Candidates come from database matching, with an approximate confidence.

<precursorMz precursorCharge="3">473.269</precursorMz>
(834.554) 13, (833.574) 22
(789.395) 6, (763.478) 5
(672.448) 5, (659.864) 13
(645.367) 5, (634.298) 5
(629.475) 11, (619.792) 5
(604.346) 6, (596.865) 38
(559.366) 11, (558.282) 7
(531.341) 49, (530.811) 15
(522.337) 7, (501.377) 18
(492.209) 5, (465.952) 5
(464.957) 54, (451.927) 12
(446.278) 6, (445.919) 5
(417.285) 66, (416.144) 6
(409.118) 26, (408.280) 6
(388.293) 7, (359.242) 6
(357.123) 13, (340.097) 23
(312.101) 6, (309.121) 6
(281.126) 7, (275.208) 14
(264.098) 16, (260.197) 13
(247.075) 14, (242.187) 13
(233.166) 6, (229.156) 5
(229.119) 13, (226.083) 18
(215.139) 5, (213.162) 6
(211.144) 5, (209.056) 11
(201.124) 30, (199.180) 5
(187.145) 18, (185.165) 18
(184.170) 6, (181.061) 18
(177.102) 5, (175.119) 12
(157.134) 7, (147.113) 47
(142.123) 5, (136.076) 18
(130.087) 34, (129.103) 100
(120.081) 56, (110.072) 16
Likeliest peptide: [Gln->pyro-Glu]-QNMDLGFKLLKK, probability 99%
Bonds covered: 8 of 11 | Protein match: Serpin A12 (SERPINA12, Q8IW75) | Protein positions: 51-62 | Organism: Homo sapiens | Neutral mass: 1416.785 Da | Stretches of unproven order: Q1-N2, D4-L5, G6-F7
Fragment matches: 147.113 -> y1, 275.208 -> y2, 388.293 -> y3, 501.377 -> y4, 629.475 -> y5, 833.574 -> y7, 417.285 -> y7 2+, 531.341 -> y9 2+, 596.865 -> y10 2+, 226.083 -> b2, 357.123 -> b3, 129.103 -> y1-H2O, 130.087 -> y1-NH3, 522.337 -> y9-H2O 2+, 645.367 -> y11-NH3 2+, 209.056 -> b2-NH3, 340.097 -> b3-NH3, 201.124 -> int DL-CO, 229.119 -> int DL, 242.187 -> int KL, 247.075 -> int MD, 446.278 -> int LGFK, 120.081 -> immonium F

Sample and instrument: The sample was prepared from Homo sapiens. The peptides come from proteins digested with trypsin. Fragmentation by HCD.